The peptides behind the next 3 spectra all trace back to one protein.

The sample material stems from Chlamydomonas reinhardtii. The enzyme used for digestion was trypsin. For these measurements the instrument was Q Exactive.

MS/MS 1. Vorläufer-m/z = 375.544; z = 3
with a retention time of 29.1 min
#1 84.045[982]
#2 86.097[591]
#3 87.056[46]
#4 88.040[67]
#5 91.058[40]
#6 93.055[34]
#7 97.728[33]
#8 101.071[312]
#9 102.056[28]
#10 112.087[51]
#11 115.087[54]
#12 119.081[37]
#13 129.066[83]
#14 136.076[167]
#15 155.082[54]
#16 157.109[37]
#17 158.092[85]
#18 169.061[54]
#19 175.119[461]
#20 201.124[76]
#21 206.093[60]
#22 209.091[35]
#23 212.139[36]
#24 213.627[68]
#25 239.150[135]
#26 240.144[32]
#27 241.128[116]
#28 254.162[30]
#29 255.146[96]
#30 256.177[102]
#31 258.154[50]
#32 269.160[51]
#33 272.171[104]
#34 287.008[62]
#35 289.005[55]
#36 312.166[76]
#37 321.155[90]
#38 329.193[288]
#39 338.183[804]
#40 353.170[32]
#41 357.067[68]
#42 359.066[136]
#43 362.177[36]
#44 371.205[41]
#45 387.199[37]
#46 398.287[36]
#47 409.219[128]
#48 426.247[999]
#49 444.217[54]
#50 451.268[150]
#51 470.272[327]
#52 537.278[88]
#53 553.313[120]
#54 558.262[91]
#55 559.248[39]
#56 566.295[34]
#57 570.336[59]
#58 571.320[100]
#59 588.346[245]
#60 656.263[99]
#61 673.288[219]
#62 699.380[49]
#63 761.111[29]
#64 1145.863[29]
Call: VRVDTQPGPR
Estimated confidence: 99%
Peak labels: y4 426.247; imm(Q-NH3) 84.045; y1 175.119; b4 470.272; imm(Q) 101.071; y3 329.193; b2-NH3 239.150; y4-NH3 409.219; b5-H2O 553.313; y2 272.171; b2 256.177; b5 571.320; y2-NH3 255.146; y5-NH3 537.278; y1-NH3 158.092; y3-NH3 312.166; y4++ 213.627; imm(D) 88.040; imm(R-NH3) 112.087; b6 699.380; internal-RVD 371.205; y1-H2O 157.109; y2-H2O 254.162
Likely interfering peptide: TREGNDLYR/3 at m/z 375.19, with b2 258.154; y2 338.183; b3 387.199; b4 444.217; y3 451.268; b5 558.262; y4 566.295; b6 673.288

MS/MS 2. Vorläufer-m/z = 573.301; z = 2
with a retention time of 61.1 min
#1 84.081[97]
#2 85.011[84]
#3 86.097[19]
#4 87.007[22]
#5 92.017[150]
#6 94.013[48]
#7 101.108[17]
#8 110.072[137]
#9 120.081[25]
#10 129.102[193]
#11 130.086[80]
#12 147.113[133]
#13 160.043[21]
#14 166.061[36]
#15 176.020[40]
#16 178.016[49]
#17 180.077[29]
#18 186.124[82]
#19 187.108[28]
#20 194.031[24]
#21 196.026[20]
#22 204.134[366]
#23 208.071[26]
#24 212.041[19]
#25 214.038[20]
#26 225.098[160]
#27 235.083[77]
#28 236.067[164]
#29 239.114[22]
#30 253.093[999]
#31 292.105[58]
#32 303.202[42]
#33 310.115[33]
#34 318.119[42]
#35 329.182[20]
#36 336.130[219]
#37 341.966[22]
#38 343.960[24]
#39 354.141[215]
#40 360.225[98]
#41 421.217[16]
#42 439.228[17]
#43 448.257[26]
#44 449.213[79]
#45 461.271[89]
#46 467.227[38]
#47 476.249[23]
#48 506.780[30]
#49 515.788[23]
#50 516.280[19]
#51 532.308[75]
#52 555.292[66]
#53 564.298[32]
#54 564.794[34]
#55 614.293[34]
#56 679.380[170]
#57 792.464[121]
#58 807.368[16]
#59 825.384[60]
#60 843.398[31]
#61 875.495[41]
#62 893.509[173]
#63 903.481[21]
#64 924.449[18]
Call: DHTIFATGVGK
Estimated confidence: 99%
Peak labels: b2 253.093; y2 204.134; b3-H2O 336.130; b3 354.141; y1-H2O 129.102; y9 893.509; y7 679.380; a2 225.098; imm(H) 110.072; y1 147.113; y8 792.464; y4 360.225; imm(K-NH3) 84.081; y5 461.271; y2-H2O 186.124; y1-NH3 130.086; b4-H2O 449.213; b2-H2O 235.083; y6 532.308; b8-H2O 825.384; y3 303.202; y9-H2O 875.495; b4 467.227; precursor-NH3++ 564.794; b5 614.293; precursor-H2O++ 564.298; b8 843.398; y10-H2O++ 506.780; y2-NH3 187.108; imm(F) 120.081; y10++ 515.788; internal-HT 239.114; internal-ATGV 329.182; imm(L/I) 86.097; b9-H2O 924.449; imm(K) 101.108; a4 439.228

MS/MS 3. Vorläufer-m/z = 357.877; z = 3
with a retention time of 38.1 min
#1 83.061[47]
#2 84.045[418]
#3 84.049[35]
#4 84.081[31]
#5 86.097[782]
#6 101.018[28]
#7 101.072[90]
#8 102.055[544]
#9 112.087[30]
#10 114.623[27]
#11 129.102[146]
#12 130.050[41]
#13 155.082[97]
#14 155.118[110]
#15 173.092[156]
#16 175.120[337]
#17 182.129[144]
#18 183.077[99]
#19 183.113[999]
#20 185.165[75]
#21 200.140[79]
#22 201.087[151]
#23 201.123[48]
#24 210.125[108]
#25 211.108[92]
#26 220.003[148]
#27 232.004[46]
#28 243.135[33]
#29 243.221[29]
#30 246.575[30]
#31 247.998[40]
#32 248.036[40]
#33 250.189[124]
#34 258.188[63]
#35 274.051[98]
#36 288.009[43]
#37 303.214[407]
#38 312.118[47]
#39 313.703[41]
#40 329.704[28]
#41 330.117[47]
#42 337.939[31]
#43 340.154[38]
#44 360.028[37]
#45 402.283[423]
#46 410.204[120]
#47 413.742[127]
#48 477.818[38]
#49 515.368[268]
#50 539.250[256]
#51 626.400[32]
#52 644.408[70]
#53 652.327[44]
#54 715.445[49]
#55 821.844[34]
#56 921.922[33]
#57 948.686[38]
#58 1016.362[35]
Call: QVEAELVKR
Estimated confidence: 99%
Peak labels: imm(L/I) 86.097; imm(E) 102.055; y3 402.283; imm(E-H2O) 84.045; y2 303.214; y1 175.120; y4 515.368; b5-H2O 539.250; internal-EA-CO 173.092; internal-EA 201.087; y7-H2O++ 413.742; b4-H2O 410.204; b2-H2O 210.125; internal-EA-H2O 183.077; b2-NH3 211.108; a1 101.072; a2 200.140; y5 644.408; y4++ 258.188; y6 715.445; b6-H2O 652.327; y5-H2O++ 313.703; b3-NH3 340.154; internal-EL 243.135; y5-H2O 626.400; imm(K-NH3) 84.081; imm(R-NH3) 112.087

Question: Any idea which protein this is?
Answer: Ribosomal protein L27 (CHLRE_01g053600v5, A0A2K3E880).

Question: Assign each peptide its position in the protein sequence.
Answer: DHTIFATGVGK (34-44), VRVDTQPGPR (45-54), QVEAELVKR (92-100).

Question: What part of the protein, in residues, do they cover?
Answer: 18% (30 of 167 residues).